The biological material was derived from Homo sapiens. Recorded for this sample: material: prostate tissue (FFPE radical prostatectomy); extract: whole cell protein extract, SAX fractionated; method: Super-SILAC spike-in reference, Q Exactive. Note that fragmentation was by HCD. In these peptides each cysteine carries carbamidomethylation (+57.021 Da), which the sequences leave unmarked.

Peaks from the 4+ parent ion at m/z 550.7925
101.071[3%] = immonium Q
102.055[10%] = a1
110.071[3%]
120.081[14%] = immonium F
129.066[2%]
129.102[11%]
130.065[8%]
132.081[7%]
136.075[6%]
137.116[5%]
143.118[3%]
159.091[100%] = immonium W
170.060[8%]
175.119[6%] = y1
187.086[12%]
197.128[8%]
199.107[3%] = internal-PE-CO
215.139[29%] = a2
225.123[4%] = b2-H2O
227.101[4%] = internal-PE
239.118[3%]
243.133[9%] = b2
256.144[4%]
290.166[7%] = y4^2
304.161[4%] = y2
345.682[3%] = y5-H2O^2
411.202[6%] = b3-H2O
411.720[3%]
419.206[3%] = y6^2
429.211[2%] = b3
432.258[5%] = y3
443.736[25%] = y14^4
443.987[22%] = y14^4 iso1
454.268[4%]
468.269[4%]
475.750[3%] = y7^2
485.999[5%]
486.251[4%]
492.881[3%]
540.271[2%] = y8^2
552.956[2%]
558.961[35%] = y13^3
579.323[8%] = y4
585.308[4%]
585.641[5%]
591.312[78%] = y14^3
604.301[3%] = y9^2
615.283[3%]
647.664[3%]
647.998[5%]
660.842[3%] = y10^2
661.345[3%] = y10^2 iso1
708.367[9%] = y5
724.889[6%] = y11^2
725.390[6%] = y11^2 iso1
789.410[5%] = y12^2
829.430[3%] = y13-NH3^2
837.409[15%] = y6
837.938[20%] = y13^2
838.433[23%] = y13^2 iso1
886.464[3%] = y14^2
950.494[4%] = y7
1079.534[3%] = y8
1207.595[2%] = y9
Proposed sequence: ELWPPEKLQELEEFKER - 0.70; alternatively ELWPPEKLQEIEEFKER - 0.30